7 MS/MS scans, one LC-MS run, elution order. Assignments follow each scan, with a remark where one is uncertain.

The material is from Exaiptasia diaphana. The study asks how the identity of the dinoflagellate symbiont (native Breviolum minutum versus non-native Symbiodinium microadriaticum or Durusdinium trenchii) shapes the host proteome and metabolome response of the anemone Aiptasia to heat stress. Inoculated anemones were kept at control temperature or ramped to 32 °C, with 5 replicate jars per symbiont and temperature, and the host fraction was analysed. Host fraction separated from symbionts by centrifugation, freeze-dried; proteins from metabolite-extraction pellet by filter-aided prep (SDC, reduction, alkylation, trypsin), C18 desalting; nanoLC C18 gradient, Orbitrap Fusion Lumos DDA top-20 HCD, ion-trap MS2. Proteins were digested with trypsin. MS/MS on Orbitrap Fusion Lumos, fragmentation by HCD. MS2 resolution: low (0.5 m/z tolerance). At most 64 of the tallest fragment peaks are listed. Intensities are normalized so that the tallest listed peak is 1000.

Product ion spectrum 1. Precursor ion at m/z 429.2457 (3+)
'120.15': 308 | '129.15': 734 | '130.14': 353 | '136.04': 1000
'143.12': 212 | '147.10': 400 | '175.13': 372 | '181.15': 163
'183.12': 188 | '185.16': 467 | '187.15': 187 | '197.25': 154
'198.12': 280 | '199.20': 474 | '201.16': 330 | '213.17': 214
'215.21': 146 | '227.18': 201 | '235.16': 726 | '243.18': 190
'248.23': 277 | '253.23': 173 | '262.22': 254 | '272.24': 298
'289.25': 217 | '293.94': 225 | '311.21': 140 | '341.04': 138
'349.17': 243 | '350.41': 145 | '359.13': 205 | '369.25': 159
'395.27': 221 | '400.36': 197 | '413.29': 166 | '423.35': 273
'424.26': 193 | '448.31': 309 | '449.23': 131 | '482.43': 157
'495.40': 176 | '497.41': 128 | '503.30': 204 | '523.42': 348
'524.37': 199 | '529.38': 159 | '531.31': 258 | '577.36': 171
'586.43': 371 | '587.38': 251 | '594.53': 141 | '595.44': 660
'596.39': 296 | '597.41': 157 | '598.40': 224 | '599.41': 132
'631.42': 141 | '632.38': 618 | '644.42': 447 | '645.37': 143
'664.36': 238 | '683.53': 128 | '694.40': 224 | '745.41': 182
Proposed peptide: unidentified

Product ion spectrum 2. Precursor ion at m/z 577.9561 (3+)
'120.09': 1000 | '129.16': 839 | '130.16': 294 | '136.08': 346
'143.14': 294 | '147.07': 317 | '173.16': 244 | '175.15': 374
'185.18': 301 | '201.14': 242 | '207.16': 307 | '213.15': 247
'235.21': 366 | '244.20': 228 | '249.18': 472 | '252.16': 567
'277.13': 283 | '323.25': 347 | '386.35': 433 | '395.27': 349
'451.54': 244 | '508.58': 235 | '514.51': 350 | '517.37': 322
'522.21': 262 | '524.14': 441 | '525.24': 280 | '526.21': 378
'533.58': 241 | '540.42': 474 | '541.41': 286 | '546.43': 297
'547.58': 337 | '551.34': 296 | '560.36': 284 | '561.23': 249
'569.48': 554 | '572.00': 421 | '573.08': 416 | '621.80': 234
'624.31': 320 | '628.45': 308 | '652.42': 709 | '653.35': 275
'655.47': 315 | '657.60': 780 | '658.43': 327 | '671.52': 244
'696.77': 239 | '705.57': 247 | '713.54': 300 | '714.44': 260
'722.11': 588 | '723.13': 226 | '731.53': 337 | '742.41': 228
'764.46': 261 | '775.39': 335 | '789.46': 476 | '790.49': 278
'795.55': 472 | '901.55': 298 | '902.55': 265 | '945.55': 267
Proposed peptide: GH[Carbamidomethyl]AYTVTGVHTVNYR
ID confidence: 45%
Alternative assignments: [Carbamidomethyl]-GHAYTVTGVHTVNYR - 25%
Positional isomers that this scan does not fully resolve.
Marked peaks, taking the likeliest candidate:
'120.09': 1000 <?> | '129.16': 839 <?> | '130.16': 294 <?> | '136.08': 346 <imm. Y>
'143.14': 294 <?> | '147.07': 317 <?> | '173.16': 244 <?> | '175.15': 374 <y1>
'185.18': 301 <?> | '201.14': 242 <?> | '207.16': 307 <?> | '213.15': 247 <?>
'235.21': 366 <?> | '244.20': 228 <?> | '249.18': 472 <?> | '252.16': 567 <b2>
'277.13': 283 <?> | '323.25': 347 <b3> | '386.35': 433 <?> | '395.27': 349 <?>
'451.54': 244 <?> | '508.58': 235 <?> | '514.51': 350 <?> | '517.37': 322 <?>
'522.21': 262 <?> | '524.14': 441 <y9 2+> | '525.24': 280 <?> | '526.21': 378 <?>
'533.58': 241 <?> | '540.42': 474 <?> | '541.41': 286 <?> | '546.43': 297 <?>
'547.58': 337 <?> | '551.34': 296 <y4> | '560.36': 284 <?> | '561.23': 249 <?>
'569.48': 554 <?> | '572.00': 421 <precursor-H2O 3+> | '573.08': 416 <?> | '621.80': 234 <?>
'624.31': 320 <y11 2+> | '628.45': 308 <?> | '652.42': 709 <y5> | '653.35': 275 <y5 isotope>
'655.47': 315 <?> | '657.60': 780 <?> | '658.43': 327 <?> | '671.52': 244 <?>
'696.77': 239 <?> | '705.57': 247 <y12 2+> | '713.54': 300 <?> | '714.44': 260 <?>
'722.11': 588 <?> | '723.13': 226 <?> | '731.53': 337 <?> | '742.41': 228 <?>
'764.46': 261 <?> | '775.39': 335 <?> | '789.46': 476 <y6> | '790.49': 278 <y6 isotope>
'795.55': 472 <?> | '901.55': 298 <?> | '902.55': 265 <?> | '945.55': 267 <y8>

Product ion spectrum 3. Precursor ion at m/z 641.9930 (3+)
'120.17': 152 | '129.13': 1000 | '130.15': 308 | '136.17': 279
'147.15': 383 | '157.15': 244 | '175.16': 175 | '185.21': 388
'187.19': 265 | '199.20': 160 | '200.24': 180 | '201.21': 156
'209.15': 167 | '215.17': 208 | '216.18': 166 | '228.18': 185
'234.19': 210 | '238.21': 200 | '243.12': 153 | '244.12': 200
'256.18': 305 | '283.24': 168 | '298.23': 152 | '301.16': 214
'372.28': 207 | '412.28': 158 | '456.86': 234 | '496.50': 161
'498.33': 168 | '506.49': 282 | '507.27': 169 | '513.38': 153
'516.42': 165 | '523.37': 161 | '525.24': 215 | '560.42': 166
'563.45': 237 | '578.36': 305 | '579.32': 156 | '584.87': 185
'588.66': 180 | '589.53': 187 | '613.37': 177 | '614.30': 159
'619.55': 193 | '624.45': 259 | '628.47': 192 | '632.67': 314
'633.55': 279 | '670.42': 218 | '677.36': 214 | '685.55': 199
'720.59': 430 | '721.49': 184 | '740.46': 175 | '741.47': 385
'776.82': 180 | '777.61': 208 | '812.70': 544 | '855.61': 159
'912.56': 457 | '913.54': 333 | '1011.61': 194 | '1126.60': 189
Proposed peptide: [Carbamidomethyl]-DKAIALEDVGDKNTYSK
ID confidence: 60%
Alternative assignments: D[Carbamidomethyl]KAIALEDVGDKNTYSK - 10%
Positional isomers that this scan does not fully resolve.
Marked peaks, taking the likeliest candidate:
'120.17': 152 <?> | '129.13': 1000 <y1-H2O> | '130.15': 308 <?> | '136.17': 279 <imm. Y>
'147.15': 383 <y1> | '157.15': 244 <?> | '175.16': 175 <?> | '185.21': 388 <?>
'187.19': 265 <?> | '199.20': 160 <y3 2+> | '200.24': 180 <?> | '201.21': 156 <?>
'209.15': 167 <?> | '215.17': 208 <?> | '216.18': 166 <?> | '228.18': 185 <?>
'234.19': 210 <y2> | '238.21': 200 <?> | '243.12': 153 <b4 2+> | '244.12': 200 <?>
'256.18': 305 <?> | '283.24': 168 <b2-H2O> | '298.23': 152 <?> | '301.16': 214 <b2>
'372.28': 207 <b3> | '412.28': 158 <?> | '456.86': 234 <y8 2+> | '496.50': 161 <?>
'498.33': 168 <y4> | '506.49': 282 <y9 2+> | '507.27': 169 <?> | '513.38': 153 <?>
'516.42': 165 <?> | '523.37': 161 <?> | '525.24': 215 <?> | '560.42': 166 <?>
'563.45': 237 <?> | '578.36': 305 <?> | '579.32': 156 <?> | '584.87': 185 <?>
'588.66': 180 <?> | '589.53': 187 <?> | '613.37': 177 <?> | '614.30': 159 <?>
'619.55': 193 <?> | '624.45': 259 <?> | '628.47': 192 <y11 2+> | '632.67': 314 <?>
'633.55': 279 <?> | '670.42': 218 <?> | '677.36': 214 <?> | '685.55': 199 <?>
'720.59': 430 <y13 2+> | '721.49': 184 <?> | '740.46': 175 <y6> | '741.47': 385 <?>
'776.82': 180 <y14 2+> | '777.61': 208 <?> | '812.70': 544 <y15 2+> | '855.61': 159 <?>
'912.56': 457 <y8> | '913.54': 333 <?> | '1011.61': 194 <y9> | '1126.60': 189 <y10>

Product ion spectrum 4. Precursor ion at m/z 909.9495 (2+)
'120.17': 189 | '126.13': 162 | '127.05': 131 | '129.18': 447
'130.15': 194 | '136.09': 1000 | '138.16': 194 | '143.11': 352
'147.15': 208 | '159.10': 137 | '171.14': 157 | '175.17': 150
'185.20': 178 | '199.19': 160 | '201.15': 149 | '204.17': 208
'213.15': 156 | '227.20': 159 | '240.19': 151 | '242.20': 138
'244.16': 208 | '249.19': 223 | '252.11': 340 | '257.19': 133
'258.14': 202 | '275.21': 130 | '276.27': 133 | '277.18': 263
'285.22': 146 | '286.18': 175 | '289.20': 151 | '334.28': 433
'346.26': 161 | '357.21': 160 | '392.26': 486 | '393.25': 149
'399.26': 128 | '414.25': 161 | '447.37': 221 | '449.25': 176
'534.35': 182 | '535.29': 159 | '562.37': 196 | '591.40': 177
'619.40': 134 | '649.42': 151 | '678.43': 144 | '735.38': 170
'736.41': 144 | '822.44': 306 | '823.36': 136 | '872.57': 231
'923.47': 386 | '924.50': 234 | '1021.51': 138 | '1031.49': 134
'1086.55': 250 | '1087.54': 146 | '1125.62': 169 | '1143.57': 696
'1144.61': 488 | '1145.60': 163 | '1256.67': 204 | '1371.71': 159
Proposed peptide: GIYLDIGYTSGSGSTAQK via the M+1 peak
ID confidence: 99%
Alternative assignments: none
Modifications: none
Matched intensity: 50%
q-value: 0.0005
Protein match: Calcium-binding protein (A0A913XUA3)
Marked peaks:
'120.17': 189 <?> | '126.13': 162 <?> | '127.05': 131 <?> | '129.18': 447 <y1-H2O>
'130.15': 194 <?> | '136.09': 1000 <imm. Y> | '138.16': 194 <?> | '143.11': 352 <a2>
'147.15': 208 <y1> | '159.10': 137 <?> | '171.14': 157 <b2> | '175.17': 150 <?>
'185.20': 178 <?> | '199.19': 160 <?> | '201.15': 149 <?> | '204.17': 208 <?>
'213.15': 156 <?> | '227.20': 159 <?> | '240.19': 151 <?> | '242.20': 138 <?>
'244.16': 208 <?> | '249.19': 223 <?> | '252.11': 340 <?> | '257.19': 133 <y2-H2O>
'258.14': 202 <?> | '275.21': 130 <y2> | '276.27': 133 <?> | '277.18': 263 <?>
'285.22': 146 <?> | '286.18': 175 <?> | '289.20': 151 <?> | '334.28': 433 <b3>
'346.26': 161 <y3> | '357.21': 160 <?> | '392.26': 486 <?> | '393.25': 149 <?>
'399.26': 128 <?> | '414.25': 161 <?> | '447.37': 221 <y4 or b4> | '449.25': 176 <?>
'534.35': 182 <y5> | '535.29': 159 <?> | '562.37': 196 <b5> | '591.40': 177 <y6>
'619.40': 134 <?> | '649.42': 151 <?> | '678.43': 144 <y7> | '735.38': 170 <y8>
'736.41': 144 <?> | '822.44': 306 <y9> | '823.36': 136 <y9 isotope> | '872.57': 231 <?>
'923.47': 386 <y10> | '924.50': 234 <y10 isotope> | '1021.51': 138 <?> | '1031.49': 134 <?>
'1086.55': 250 <y11> | '1087.54': 146 <y11 isotope> | '1125.62': 169 <?> | '1143.57': 696 <y12>
'1144.61': 488 <y12 isotope> | '1145.60': 163 <?> | '1256.67': 204 <y13> | '1371.71': 159 <y14 or b14>

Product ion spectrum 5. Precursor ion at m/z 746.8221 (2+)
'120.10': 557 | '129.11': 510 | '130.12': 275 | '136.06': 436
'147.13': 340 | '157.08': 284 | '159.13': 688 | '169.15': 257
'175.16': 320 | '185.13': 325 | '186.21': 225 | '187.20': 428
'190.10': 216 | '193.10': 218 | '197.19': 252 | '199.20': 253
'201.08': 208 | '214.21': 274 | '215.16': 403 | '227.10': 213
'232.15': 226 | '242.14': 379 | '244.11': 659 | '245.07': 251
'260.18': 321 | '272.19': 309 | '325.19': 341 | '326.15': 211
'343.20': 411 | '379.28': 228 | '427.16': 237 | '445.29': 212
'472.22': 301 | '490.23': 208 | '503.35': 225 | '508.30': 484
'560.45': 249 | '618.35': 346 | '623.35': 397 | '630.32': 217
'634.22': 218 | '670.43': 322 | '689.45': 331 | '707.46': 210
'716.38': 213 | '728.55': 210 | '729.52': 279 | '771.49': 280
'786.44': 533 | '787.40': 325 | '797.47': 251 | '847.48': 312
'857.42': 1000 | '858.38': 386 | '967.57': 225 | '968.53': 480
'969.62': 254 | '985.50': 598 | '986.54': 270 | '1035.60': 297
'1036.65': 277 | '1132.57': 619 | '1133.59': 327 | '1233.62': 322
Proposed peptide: [Carbamidomethyl]-DSTFQAYDEFGR
ID confidence: 65%
Alternative assignments: D[Carbamidomethyl]STFQAYDEFGR - 5%
Positional isomers that this scan does not fully resolve.
Marked peaks, taking the likeliest candidate:
'120.10': 557 <imm. F> | '129.11': 510 <?> | '130.12': 275 <?> | '136.06': 436 <imm. Y>
'147.13': 340 <?> | '157.08': 284 <y1-H2O> | '159.13': 688 <?> | '169.15': 257 <?>
'175.16': 320 <y1> | '185.13': 325 <?> | '186.21': 225 <?> | '187.20': 428 <?>
'190.10': 216 <?> | '193.10': 218 <?> | '197.19': 252 <?> | '199.20': 253 <?>
'201.08': 208 <?> | '214.21': 274 <y2-H2O> | '215.16': 403 <?> | '227.10': 213 <?>
'232.15': 226 <y2 or a2> | '242.14': 379 <b2-H2O> | '244.11': 659 <?> | '245.07': 251 <?>
'260.18': 321 <b2> | '272.19': 309 <?> | '325.19': 341 <?> | '326.15': 211 <?>
'343.20': 411 <b3-H2O> | '379.28': 228 <y3> | '427.16': 237 <?> | '445.29': 212 <?>
'472.22': 301 <?> | '490.23': 208 <b4-H2O> | '503.35': 225 <?> | '508.30': 484 <y4 or b4>
'560.45': 249 <?> | '618.35': 346 <b5-H2O> | '623.35': 397 <y5> | '630.32': 217 <?>
'634.22': 218 <?> | '670.43': 322 <?> | '689.45': 331 <?> | '707.46': 210 <b6>
'716.38': 213 <?> | '728.55': 210 <?> | '729.52': 279 <?> | '771.49': 280 <?>
'786.44': 533 <y6> | '787.40': 325 <y6 isotope> | '797.47': 251 <?> | '847.48': 312 <?>
'857.42': 1000 <y7> | '858.38': 386 <y7 isotope> | '967.57': 225 <y8-H2O or b8-H2O> | '968.53': 480 <?>
'969.62': 254 <?> | '985.50': 598 <y8> | '986.54': 270 <y8 isotope> | '1035.60': 297 <?>
'1036.65': 277 <?> | '1132.57': 619 <y9> | '1133.59': 327 <y9 isotope> | '1233.62': 322 <y10>

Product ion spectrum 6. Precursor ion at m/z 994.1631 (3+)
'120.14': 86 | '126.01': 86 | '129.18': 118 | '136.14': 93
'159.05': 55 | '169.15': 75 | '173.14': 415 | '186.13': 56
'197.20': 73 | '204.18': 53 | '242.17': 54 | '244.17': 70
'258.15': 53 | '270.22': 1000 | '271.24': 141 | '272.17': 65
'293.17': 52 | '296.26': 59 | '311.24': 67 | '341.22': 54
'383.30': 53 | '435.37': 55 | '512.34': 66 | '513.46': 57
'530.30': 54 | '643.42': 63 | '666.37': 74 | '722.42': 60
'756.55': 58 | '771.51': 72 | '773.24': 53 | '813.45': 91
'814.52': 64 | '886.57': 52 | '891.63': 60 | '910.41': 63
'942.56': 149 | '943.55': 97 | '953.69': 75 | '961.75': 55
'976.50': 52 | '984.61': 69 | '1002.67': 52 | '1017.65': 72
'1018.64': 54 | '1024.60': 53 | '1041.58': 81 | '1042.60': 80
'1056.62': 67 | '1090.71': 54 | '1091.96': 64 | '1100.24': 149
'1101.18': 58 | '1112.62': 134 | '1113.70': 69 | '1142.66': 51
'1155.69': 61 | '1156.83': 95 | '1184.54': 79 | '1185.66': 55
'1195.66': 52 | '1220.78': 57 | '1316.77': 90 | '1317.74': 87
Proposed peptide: AAEYLQEHNQGDNAKPVVSFIAGVTAPPG
ID confidence: 90%
Alternative assignments: none
Modifications: none
Precursor mass error: -1.7 ppm
Matched intensity: 46%
Protein match: Succinate--CoA ligase [ADP/GDP-forming] subunit alpha, mitochondrial (A0A913X3Z6)
Specificity: one end was not made by the enzyme
Marked peaks:
'120.14': 86 <imm. F> | '126.01': 86 <?> | '129.18': 118 <?> | '136.14': 93 <imm. Y>
'159.05': 55 <?> | '169.15': 75 <?> | '173.14': 415 <y2> | '186.13': 56 <?>
'197.20': 73 <?> | '204.18': 53 <?> | '242.17': 54 <?> | '244.17': 70 <a3>
'258.15': 53 <?> | '270.22': 1000 <y3> | '271.24': 141 <?> | '272.17': 65 <?>
'293.17': 52 <?> | '296.26': 59 <?> | '311.24': 67 <?> | '341.22': 54 <y4>
'383.30': 53 <?> | '435.37': 55 <b4> | '512.34': 66 <?> | '513.46': 57 <?>
'530.30': 54 <b5-H2O> | '643.42': 63 <?> | '666.37': 74 <?> | '722.42': 60 <?>
'756.55': 58 <?> | '771.51': 72 <?> | '773.24': 53 <?> | '813.45': 91 <y17 2+>
'814.52': 64 <?> | '886.57': 52 <?> | '891.63': 60 <?> | '910.41': 63 <?>
'942.56': 149 <b8> | '943.55': 97 <b8 isotope> | '953.69': 75 <?> | '961.75': 55 <?>
'976.50': 52 <?> | '984.61': 69 <?> | '1002.67': 52 <?> | '1017.65': 72 <?>
'1018.64': 54 <?> | '1024.60': 53 <?> | '1041.58': 81 <?> | '1042.60': 80 <?>
'1056.62': 67 <b9> | '1090.71': 54 <?> | '1091.96': 64 <?> | '1100.24': 149 <b20 2+>
'1101.18': 58 <?> | '1112.62': 134 <?> | '1113.70': 69 <?> | '1142.66': 51 <?>
'1155.69': 61 <?> | '1156.83': 95 <b21 2+> | '1184.54': 79 <b10> | '1185.66': 55 <b10 isotope>
'1195.66': 52 <?> | '1220.78': 57 <b23 2+> | '1316.77': 90 <?> | '1317.74': 87 <?>

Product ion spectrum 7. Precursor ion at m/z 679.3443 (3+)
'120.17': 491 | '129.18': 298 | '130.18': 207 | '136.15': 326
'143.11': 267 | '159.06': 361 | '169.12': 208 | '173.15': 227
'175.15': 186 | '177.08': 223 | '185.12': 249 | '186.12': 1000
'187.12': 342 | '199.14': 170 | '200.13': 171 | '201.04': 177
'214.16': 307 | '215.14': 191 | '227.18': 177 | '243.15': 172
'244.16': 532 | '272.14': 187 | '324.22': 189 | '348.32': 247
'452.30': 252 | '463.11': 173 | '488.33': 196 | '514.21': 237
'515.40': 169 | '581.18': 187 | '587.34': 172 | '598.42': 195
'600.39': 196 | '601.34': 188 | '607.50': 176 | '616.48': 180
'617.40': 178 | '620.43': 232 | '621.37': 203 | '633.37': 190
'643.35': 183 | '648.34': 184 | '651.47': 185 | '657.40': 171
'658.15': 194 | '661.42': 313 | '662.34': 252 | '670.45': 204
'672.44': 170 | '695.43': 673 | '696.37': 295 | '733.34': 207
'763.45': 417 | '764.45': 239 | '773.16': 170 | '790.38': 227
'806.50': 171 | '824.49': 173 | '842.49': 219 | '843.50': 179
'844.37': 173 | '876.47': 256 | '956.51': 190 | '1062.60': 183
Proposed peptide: GITWGEDTLWIYLENPK via the M+1 peak
ID confidence: 99%
Alternative assignments: none
Modifications: none
Matched intensity: 22%
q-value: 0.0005
Marked peaks:
'120.17': 491 <?> | '129.18': 298 <y1-H2O> | '130.18': 207 <?> | '136.15': 326 <imm. Y>
'143.11': 267 <a2> | '159.06': 361 <imm. W> | '169.12': 208 <?> | '173.15': 227 <?>
'175.15': 186 <?> | '177.08': 223 <?> | '185.12': 249 <?> | '186.12': 1000 <?>
'187.12': 342 <?> | '199.14': 170 <?> | '200.13': 171 <?> | '201.04': 177 <?>
'214.16': 307 <?> | '215.14': 191 <?> | '227.18': 177 <y2-NH3> | '243.15': 172 <?>
'244.16': 532 <y2 or a3> | '272.14': 187 <b3> | '324.22': 189 <?> | '348.32': 247 <?>
'452.30': 252 <?> | '463.11': 173 <?> | '488.33': 196 <?> | '514.21': 237 <?>
'515.40': 169 <?> | '581.18': 187 <?> | '587.34': 172 <?> | '598.42': 195 <?>
'600.39': 196 <y5> | '601.34': 188 <?> | '607.50': 176 <?> | '616.48': 180 <?>
'617.40': 178 <?> | '620.43': 232 <?> | '621.37': 203 <?> | '633.37': 190 <?>
'643.35': 183 <?> | '648.34': 184 <?> | '651.47': 185 <?> | '657.40': 171 <?>
'658.15': 194 <?> | '661.42': 313 <?> | '662.34': 252 <?> | '670.45': 204 <?>
'672.44': 170 <?> | '695.43': 673 <?> | '696.37': 295 <?> | '733.34': 207 <?>
'763.45': 417 <y6> | '764.45': 239 <y6 isotope> | '773.16': 170 <?> | '790.38': 227 <?>
'806.50': 171 <?> | '824.49': 173 <?> | '842.49': 219 <?> | '843.50': 179 <?>
'844.37': 173 <?> | '876.47': 256 <y7> | '956.51': 190 <?> | '1062.60': 183 <y8>